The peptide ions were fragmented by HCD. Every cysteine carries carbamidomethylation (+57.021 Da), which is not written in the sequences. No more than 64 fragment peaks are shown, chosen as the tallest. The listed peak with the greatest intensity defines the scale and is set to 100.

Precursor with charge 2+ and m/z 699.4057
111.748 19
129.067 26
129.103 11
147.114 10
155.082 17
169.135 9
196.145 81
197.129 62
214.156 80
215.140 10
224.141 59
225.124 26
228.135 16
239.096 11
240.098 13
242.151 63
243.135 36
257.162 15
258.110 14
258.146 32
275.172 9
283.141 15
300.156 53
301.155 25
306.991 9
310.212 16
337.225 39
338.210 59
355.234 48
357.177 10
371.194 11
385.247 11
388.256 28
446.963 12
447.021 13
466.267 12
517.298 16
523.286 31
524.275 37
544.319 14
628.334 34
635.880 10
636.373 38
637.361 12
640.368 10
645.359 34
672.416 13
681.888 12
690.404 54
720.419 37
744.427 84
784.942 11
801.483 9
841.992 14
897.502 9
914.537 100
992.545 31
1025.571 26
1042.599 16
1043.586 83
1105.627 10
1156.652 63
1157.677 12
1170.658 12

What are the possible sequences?
QLLEGLVQELQK (99%)

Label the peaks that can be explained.
| m/z | ion |
|---|---|
| 129.10 | y1-H2O+ |
| 147.11 | y1+ |
| 214.16 | a2+ |
| 215.14 | int(LE-CO) |
| 224.14 | b2-H2O+ |
| 225.12 | b2-NH3+ |
| 228.14 | int(VQ) |
| 240.10 | int(QE-H2O) |
| 242.15 | b2+ |
| 243.14 | int(LE) |
| 257.16 | y2-H2O+ |
| 258.11 | int(QE) |
| 258.15 | y2-NH3+ |
| 275.17 | y2+ |
| 300.16 | int(LEG) |
| 337.23 | b3-H2O+ |
| 338.21 | b3-NH3+ |
| 355.23 | b3+ |
| 357.18 | int(VQE) |
| 371.19 | int(QEL) |
| 388.26 | y3+ |
| 466.27 | b4-H2O+ |
| 517.30 | y4+ |
| 523.29 | b5-H2O+ |
| 524.28 | b5-NH3+ |
| 628.33 | y5-NH3+ |
| 636.37 | b6-H2O+ |
| 637.36 | b6-NH3+ |
| 645.36 | y5+ |
| 690.40 | prec-H2O++ |
| 744.43 | y6+ |
| 897.50 | y8-NH3+ |
| 914.54 | y8+ |
| 992.55 | b9-H2O+ |
| 1025.57 | y9-H2O+ |
| 1043.59 | y9+ |
| 1105.63 | b10-H2O+ |
| 1156.65 | y10+ |

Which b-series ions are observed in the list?
b2 and b3.

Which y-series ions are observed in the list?
y1, y2, y3, y4, y5, y6, y8, y9 and y10.